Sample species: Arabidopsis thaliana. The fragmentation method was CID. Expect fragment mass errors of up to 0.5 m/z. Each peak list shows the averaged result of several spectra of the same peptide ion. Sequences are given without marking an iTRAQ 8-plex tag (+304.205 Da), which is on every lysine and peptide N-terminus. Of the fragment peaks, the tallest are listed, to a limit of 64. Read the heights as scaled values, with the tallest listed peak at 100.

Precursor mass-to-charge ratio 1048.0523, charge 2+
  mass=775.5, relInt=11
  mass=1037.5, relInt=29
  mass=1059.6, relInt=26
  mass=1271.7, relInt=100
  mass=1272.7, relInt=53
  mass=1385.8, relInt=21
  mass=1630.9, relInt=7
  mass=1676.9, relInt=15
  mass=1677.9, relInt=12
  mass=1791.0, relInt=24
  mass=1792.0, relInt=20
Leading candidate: NYELPDGQVITIGSER [highly likely]
Molecular formula: C84[13C]7H147N24[15N]O31
Monoisotopic mass: 2094.0900 Da
Explained intensity: 77%
Backbone bonds with an ion: 5 of 15
Order not shown by the fragments: Y2-L4, P5-D6, G7-V9, I10-S14, E15-R16
Peak labels:
m/z 775.5: y7
m/z 1059.6: y10
m/z 1271.7: y12
m/z 1676.9: y15
m/z 1792.0: b14
m/z 1630.9: b12-NH3
m/z 1272.7: y12 M+1
m/z 1677.9: y15 M+1